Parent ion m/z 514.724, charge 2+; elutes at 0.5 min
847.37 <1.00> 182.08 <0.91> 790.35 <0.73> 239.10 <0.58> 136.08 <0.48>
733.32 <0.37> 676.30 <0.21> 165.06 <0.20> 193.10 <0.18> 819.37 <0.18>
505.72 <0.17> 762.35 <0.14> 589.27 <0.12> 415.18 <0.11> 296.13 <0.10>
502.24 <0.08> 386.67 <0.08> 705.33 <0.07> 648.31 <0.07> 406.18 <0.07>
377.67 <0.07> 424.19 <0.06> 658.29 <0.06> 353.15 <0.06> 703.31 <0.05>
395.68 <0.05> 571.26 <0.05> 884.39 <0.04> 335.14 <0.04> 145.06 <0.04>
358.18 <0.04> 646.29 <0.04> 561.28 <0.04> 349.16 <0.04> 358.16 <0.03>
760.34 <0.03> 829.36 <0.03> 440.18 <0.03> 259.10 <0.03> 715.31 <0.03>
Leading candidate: GSRGGSSSGGGY
Probability correct: 0.80
Next best: SGGRGSSSGGGY (confidence 0.10)
The evidence is split between these peptides.
Neutral mass: 1027.433 Da
Fragment annotation under the best match:
847.37 <1.00>[b11+] 182.08 <0.91>[y1+] 790.35 <0.73>[b10+] 239.10 <0.58>[y2+] 136.08 <0.48>[Imm-Y]
733.32 <0.37>[b9+] 676.30 <0.21>[b8+] 165.06 <0.20>[unknown] 193.10 <0.18>[unknown] 819.37 <0.18>[a11+]
505.72 <0.17>[parent-H2O++] 762.35 <0.14>[a10+] 589.27 <0.12>[b7+] 415.18 <0.11>[b11-H2O++] 296.13 <0.10>[y3+]
502.24 <0.08>[b6+] 386.67 <0.08>[b10-H2O++] 705.33 <0.07>[a9+] 648.31 <0.07>[a8+] 406.18 <0.07>[unknown]
377.67 <0.07>[unknown] 424.19 <0.06>[b11++] 658.29 <0.06>[b8-H2O+] 353.15 <0.06>[y4+] 703.31 <0.05>[unknown]
395.68 <0.05>[b10++] 571.26 <0.05>[b7-H2O+] 884.39 <0.04>[y10+] 335.14 <0.04>[y4-H2O+] 145.06 <0.04>[b2+]
358.18 <0.04>[b4+] 646.29 <0.04>[unknown] 561.28 <0.04>[a7+] 349.16 <0.04>[unknown] 358.16 <0.03>[b9-H2O++]
760.34 <0.03>[unknown] 829.36 <0.03>[b11-H2O+] 440.18 <0.03>[y5+] 259.10 <0.03>[internal SGGG] 715.31 <0.03>[b9-H2O+]

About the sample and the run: Sample species: Homo sapiens. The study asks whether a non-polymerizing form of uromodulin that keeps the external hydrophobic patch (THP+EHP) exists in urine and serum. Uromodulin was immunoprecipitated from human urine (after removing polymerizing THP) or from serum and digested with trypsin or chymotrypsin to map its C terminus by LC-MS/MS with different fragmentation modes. The sample: method: Orbitrap Fusion Lumos, chymotrypsin digest, EThcD. Cleavage enzyme: chymotrypsin. Fragmentation type: HCD.